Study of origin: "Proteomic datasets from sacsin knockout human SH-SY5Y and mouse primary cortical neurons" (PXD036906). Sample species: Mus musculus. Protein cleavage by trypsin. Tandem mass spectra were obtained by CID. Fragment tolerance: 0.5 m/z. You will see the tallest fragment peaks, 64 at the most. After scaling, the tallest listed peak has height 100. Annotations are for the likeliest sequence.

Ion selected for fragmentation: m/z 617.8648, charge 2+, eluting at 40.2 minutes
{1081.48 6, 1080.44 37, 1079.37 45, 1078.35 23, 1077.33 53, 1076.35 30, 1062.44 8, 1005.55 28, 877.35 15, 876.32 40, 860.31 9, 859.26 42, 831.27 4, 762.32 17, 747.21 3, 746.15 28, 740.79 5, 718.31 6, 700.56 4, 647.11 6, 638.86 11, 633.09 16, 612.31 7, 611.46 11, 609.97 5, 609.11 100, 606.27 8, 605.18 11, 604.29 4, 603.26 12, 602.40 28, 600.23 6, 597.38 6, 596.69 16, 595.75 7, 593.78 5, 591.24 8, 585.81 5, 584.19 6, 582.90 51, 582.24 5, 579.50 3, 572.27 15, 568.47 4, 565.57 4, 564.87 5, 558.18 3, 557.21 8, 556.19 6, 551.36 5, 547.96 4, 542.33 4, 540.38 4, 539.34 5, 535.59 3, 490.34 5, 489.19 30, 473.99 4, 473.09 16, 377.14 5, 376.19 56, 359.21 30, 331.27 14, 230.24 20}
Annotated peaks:
376.19 y1 +K[TMT6plex]
473.09 y2 +P
633.09 y3 +C[Carbamidomethyl]
746.15 y4 +L
331.27 b1 +[TMT6plex]-T
489.19 b3 +AS
602.40 b4 +L
762.32 b5 +C[Carbamidomethyl]
859.26 b6 +P
584.19 b4-H2O
609.11 precursor-H2O²⁺
377.14 y1+i
473.99 y2+i
490.34 b3+i
603.26 b4+i
747.21 y4+i
860.31 b6+i
Putative peptide: [TMT6plex]-TASLC[Carbamidomethyl]PK[TMT6plex] (moderate)